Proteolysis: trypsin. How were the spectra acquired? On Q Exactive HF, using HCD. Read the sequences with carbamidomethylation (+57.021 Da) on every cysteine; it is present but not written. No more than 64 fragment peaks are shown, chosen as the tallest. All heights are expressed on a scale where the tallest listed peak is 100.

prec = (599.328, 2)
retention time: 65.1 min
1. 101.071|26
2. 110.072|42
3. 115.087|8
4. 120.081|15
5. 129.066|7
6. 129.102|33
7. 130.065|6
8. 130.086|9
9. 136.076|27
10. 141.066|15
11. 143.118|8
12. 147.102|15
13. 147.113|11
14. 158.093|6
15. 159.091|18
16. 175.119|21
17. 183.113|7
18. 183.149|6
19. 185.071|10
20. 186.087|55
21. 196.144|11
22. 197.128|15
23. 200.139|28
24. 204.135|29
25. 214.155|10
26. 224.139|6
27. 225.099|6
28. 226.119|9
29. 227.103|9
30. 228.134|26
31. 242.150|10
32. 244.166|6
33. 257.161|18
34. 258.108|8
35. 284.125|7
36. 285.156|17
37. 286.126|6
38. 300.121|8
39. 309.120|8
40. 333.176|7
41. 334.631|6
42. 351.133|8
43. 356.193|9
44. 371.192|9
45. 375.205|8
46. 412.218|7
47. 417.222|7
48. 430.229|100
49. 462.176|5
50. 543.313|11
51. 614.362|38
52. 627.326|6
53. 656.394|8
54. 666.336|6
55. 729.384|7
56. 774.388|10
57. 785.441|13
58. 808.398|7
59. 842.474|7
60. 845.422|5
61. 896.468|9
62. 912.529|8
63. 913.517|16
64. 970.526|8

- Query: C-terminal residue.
  Lysine, i.e. K.

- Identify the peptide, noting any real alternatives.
  GGAVQELLPEGK
Probability: 0.99

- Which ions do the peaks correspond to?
  y1 +K (147.113), y2 +G (204.135), y3 +E (333.176), y4 +P (430.229), y5 +L (543.313), y6 +L (656.394), y7 +E (785.441), b3 +GGA (186.087), b4 +V (285.156), y1-H2O (129.102), y1-NH3 (130.086), y4-H2O (412.218), y8-NH3 (896.468), a3 (158.093), a4 (257.161), int(GAV) (228.134), int(PEG) (284.125), int(GAVQ) (356.193), int(QEL) (371.192), imm(Q) (101.071)